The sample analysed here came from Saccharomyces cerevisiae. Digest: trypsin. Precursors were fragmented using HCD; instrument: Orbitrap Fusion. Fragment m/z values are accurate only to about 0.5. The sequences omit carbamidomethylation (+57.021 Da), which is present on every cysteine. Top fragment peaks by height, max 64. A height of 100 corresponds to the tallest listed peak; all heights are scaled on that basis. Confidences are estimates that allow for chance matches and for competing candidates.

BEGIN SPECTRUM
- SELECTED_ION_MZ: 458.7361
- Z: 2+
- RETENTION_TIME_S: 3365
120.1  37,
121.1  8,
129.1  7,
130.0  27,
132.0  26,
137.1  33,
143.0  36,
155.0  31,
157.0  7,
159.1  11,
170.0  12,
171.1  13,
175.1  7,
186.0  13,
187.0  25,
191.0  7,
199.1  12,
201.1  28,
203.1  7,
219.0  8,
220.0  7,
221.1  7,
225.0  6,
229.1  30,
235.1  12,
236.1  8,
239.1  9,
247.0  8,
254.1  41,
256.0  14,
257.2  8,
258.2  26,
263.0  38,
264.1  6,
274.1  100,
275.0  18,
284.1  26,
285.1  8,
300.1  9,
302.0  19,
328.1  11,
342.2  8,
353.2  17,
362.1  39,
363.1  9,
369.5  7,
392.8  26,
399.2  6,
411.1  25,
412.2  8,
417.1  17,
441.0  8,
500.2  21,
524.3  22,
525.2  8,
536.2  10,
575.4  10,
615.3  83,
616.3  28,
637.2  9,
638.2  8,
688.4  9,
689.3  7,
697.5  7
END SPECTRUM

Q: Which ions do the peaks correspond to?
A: imm(F) = 120.1; y1-H2O = 137.1; y1 = 155.0; imm(W) = 159.1; y2 = 254.1; a2 = 274.1; b2-H2O = 284.1; b2 = 302.0; y3 = 353.2; b3 = 417.1; y4 = 500.2; y5 = 615.3; y5 M+1 = 616.3

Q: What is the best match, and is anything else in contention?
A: DWDFVVK[+8.0142]
Posterior probability: 0.99
Competing matches: none close

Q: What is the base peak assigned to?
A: m/z 274.1 is assigned as a2, that is, the first 2 residues (DW), charge 1+, minus CO.

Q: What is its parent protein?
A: Carboxypeptidase Y (PRC1, P00729), residues 93 to 99.

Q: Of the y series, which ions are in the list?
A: y1, y2, y3, y4 and y5.

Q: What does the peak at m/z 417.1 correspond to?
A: At m/z 417.1: b3, corresponding to the first 3 residues (DWD), charge 1+.